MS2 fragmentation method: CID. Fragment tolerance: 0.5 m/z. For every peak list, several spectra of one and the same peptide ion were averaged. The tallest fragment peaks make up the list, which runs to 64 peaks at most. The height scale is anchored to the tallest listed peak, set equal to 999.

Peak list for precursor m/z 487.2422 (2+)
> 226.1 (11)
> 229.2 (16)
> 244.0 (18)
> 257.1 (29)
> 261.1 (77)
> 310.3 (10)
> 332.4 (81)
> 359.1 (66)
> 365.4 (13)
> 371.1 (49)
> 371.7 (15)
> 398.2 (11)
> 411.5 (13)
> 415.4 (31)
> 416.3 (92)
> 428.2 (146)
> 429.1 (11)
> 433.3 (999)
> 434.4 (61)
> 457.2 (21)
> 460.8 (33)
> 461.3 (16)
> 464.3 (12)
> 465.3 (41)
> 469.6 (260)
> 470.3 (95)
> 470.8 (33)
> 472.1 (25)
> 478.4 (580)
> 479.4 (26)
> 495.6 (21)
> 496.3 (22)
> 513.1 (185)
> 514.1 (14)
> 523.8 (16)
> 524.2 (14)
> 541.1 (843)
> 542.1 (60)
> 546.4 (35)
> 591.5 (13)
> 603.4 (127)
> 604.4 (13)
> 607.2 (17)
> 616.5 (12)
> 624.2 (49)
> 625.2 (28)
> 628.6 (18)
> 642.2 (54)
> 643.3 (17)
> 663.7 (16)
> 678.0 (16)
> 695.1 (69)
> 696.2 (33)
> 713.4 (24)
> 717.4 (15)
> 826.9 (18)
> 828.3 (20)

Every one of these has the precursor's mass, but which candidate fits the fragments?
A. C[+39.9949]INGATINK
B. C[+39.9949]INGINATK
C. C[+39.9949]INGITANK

C[+39.9949]INGITANK, option C. Matching the b and y ions to the spectrum gives 11 for A, 11 for B and 15 for C.

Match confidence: near certain
Identified fragments:
m/z 257.1: b2
m/z 261.1: y2
m/z 332.4: y3
m/z 371.1: b3
m/z 415.4: y4-18
m/z 428.2: b4
m/z 429.1: b4 isotope
m/z 433.3: y4
m/z 434.4: y4 isotope
m/z 478.4: precursor-18(2+)
m/z 541.1: b5
m/z 542.1: b5 isotope
m/z 546.4: y5
m/z 603.4: y6
m/z 604.4: y6 isotope
m/z 624.2: b6-18
m/z 642.2: b6
m/z 643.3: b6 isotope
m/z 713.4: b7